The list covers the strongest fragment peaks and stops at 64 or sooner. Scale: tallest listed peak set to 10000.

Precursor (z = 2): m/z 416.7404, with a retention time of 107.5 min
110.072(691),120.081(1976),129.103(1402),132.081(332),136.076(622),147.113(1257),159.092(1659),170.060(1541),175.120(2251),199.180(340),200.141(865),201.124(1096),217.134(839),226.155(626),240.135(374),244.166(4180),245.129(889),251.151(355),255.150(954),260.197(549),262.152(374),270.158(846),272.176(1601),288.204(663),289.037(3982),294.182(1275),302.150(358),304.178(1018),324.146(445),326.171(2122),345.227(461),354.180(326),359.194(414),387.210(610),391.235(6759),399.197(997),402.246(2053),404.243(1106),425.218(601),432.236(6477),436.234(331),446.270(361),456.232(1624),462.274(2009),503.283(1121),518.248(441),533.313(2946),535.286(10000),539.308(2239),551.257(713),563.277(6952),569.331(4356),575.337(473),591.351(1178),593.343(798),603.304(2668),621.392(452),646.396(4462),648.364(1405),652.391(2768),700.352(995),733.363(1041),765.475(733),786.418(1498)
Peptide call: WLAAPFK, probability 99%
Modified residues: none
Monoisotopic mass: 831.4643 Da
Precursor error: +2.3 ppm
Intensity explained: 26%
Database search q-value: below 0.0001
Fragment annotation: Imm-F 120.08; y1-H2O 129.10; y1 147.11; Imm-W 159.09; internal-AAP 240.14; a2 272.18; y2 294.18; y3 391.24; y4 462.27; y5 533.31; b5 539.31; y6 646.40
Further peaks fit a co-eluting peptide: RFQMIPLDPK, charge 3, m/z 415.57; its peaks: y2 244.17; b2 304.18; y3 359.19; b3 432.24; b4 563.28; y5 569.33

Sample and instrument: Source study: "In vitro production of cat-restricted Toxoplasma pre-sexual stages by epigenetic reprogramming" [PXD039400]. Species listed for the study: Homo sapiens and Toxoplasma gondii RH. The protease used was trypsin. Acquisition instrument: Q Exactive HF.